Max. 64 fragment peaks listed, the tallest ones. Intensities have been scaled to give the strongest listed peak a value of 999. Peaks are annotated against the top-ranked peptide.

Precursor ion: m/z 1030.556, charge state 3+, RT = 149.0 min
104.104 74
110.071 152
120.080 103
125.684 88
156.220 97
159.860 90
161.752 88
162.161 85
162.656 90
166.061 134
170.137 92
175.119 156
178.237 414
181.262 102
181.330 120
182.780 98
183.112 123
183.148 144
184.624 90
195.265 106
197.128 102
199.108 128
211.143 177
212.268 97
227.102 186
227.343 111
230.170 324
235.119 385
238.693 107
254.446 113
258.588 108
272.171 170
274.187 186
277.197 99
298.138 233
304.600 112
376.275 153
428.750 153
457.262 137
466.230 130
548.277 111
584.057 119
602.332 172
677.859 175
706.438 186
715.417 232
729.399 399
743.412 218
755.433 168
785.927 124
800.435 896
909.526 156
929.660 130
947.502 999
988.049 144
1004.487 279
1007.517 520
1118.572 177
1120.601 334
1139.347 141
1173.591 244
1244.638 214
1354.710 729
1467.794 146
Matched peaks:
y1	175.12
y2	274.19
y9	1007.52
y10	1120.60
y12	1354.71
y12^2	677.86
y13	1467.79
b4	729.40
b5	800.44
b6	947.50
b8	1173.59
b9	1244.64
internal-PL-CO	183.15
internal-PE-CO	199.11
internal-PL	211.14
internal-PE	227.10
internal-PH	235.12
internal-PEA	298.14
internal-PEAPA	466.23
immonium H	110.07
immonium F	120.08
intact tag	230.17
Possible identities:
1. [+229.1629]-ELQEAFPEAPAPLLPHITATSMLEVR, highly likely
Chemical formula: C137[13C]4H226N33[15N]O41S; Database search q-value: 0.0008; Source protein: Bcl-2 Bcl-2 homology region 1-3 domain-containing protein (BCL2L13, A0ABI7YY40); Residues: 327-352; Taxon: Felis catus; Neutral mass: 3088.646 Da; Order taken from the database: E1-E4, P7-E8, P10-L13, P15-H16, T18-E24

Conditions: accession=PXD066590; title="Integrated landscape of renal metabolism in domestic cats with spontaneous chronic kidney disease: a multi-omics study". Taxonomy: Felis catus. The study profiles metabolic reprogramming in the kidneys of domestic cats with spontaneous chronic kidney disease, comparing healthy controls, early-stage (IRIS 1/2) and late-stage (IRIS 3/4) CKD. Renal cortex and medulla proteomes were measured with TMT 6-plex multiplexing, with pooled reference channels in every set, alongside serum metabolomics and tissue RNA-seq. Conditions of this sample: material: kidney cortex. Cleaved with trypsin. The mass spectrometer was Orbitrap Fusion Lumos.